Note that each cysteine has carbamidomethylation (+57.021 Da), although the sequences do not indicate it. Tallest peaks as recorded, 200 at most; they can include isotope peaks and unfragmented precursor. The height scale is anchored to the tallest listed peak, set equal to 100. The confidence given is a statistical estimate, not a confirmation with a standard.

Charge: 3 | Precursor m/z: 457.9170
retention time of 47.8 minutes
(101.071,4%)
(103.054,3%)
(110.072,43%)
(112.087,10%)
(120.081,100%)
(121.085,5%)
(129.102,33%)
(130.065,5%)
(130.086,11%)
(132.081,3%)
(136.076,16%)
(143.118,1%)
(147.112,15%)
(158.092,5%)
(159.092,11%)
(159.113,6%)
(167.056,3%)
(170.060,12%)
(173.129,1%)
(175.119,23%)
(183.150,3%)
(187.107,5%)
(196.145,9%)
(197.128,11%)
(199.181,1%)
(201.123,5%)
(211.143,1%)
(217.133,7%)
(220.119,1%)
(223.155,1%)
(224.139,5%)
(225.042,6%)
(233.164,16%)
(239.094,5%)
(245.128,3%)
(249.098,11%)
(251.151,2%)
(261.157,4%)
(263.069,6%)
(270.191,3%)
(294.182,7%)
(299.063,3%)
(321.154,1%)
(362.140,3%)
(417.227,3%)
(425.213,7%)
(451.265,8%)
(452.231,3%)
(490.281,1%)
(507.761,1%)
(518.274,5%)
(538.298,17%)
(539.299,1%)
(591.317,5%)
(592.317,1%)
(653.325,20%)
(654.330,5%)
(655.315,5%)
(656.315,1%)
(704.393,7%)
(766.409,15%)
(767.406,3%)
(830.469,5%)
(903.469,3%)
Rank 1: QLVQHLDLSYR (confidence 99%)
Modifications: none
Molecular formula: C61H98N18O18
Theoretical neutral mass: 1370.7306 Da
Error: -1.1 ppm
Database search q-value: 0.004
Order not shown by the fragments: Q1-Q4, S9-Y10
Fragment matches:
101.071	a1
110.072	H immonium
112.087	R-NH3 immonium
136.076	Y immonium
158.092	y1-NH3
175.119	y1
224.139	b2-H2O
321.154	y2-NH3
425.213	y3
451.265	b4-H2O
538.298	y4
539.299	y4 iso1
653.325	y5
654.330	y5 iso1
766.409	y6
767.406	y6 iso1
903.469	y7

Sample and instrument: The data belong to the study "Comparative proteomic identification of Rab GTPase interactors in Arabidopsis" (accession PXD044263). The sample was obtained from Arabidopsis thaliana. Digested with trypsin. Source instrument: Q Exactive.